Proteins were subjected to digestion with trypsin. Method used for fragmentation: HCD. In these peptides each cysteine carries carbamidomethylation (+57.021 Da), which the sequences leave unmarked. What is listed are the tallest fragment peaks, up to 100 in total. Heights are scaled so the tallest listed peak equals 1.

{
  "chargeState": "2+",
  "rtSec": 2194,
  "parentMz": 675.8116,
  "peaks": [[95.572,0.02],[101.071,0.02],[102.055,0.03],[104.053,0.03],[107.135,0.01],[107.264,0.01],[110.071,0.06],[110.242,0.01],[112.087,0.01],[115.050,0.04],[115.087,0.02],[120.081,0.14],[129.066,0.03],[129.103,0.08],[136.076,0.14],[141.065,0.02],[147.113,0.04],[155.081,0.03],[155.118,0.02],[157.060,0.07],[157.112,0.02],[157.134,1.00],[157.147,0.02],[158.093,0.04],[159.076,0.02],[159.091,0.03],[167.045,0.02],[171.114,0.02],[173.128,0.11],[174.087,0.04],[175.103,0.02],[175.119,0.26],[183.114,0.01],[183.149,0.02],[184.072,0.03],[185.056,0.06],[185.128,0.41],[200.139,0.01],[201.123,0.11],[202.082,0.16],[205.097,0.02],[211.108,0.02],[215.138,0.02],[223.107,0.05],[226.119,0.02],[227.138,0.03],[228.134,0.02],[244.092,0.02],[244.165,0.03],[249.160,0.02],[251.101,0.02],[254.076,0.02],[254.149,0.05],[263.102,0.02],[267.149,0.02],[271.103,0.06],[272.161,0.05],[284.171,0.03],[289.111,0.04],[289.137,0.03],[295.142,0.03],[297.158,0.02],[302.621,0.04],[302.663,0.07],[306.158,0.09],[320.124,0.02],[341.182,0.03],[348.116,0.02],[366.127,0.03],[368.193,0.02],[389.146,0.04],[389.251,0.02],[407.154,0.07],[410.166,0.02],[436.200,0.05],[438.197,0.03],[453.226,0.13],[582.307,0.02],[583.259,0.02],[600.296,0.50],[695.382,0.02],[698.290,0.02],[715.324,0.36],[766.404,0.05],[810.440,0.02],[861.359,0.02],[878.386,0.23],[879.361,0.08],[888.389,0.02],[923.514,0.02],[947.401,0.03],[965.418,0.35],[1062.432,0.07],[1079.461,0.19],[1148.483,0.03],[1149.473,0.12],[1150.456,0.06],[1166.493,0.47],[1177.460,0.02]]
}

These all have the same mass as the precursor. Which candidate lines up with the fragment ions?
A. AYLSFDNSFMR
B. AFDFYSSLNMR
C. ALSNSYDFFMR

C fits best. b and y ions matched to peaks: 3 for A, 2 for B and 11 for C.

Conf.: 99%
Identified fragments: 104.053 [immonium M], 112.087 [immonium R-NH3], 120.081 [immonium F], 136.076 [immonium Y], 157.134 [a2+], 158.093 [y1-NH3+], 173.128 [internal-LS-CO], 174.087 [internal-SN-CO], 175.119 [y1+], 183.114 [internal-LS-H2O], 184.072 [internal-SN-H2O], 185.128 [b2+], 201.123 [internal-LS], 202.082 [internal-SN], 223.107 [internal-SY-CO], 244.165 [a3+], 251.101 [internal-SY], 254.149 [b3-H2O+], 263.102 [internal-DF], 267.149 [internal-FF-CO], 272.161 [b3+], 295.142 [internal-FF], 306.158 [y2+], 348.116 [internal-SYD-H2O], 366.127 [internal-SYD], 368.193 [b4-H2O+], 436.200 [y3-NH3+], 453.226 [y3+], 600.296 [y4+], 698.290 [y5-NH3+], 715.324 [y5+], 861.359 [y6-NH3+], 878.386 [y6+], 947.401 [y7-H2O+], 965.418 [y7+], 1062.432 [y8-NH3+], 1079.461 [y8+], 1148.483 [y9-H2O+], 1149.473 [y9-NH3+], 1166.493 [y9+]